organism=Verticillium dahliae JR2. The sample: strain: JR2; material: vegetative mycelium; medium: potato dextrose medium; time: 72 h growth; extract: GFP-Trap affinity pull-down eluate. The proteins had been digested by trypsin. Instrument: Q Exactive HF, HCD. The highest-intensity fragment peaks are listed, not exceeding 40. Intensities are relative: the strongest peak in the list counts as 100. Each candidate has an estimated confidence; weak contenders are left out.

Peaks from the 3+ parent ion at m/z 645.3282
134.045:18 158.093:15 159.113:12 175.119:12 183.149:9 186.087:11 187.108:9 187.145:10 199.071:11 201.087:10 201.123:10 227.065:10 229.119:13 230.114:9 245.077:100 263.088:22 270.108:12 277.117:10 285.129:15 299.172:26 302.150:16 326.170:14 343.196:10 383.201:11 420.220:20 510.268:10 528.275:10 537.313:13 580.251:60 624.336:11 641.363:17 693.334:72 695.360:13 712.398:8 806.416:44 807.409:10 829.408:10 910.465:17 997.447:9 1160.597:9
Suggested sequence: ATFEPLDGPSIIIC[Carbamidomethyl]TSGR
Match confidence: 90%
Elemental formula: C84H136N22O28S | Calculated monoisotopic mass: 1932.9615 Da | Precursor mass error: +0.6 ppm | Intensity explained: 37% | Backbone bonds with an ion: 6 of 17 | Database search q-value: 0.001 | Observed mass: 1932.963 Da
Peak assignments: 693.334 y(6); 580.251 y(5); 806.416 y(7); 420.220 y(4); 302.150 b(3)-18; 158.093 y(1)-17; 326.170 internal PLD; 175.119 y(1); 270.108 internal DGP; 1160.597 y(11)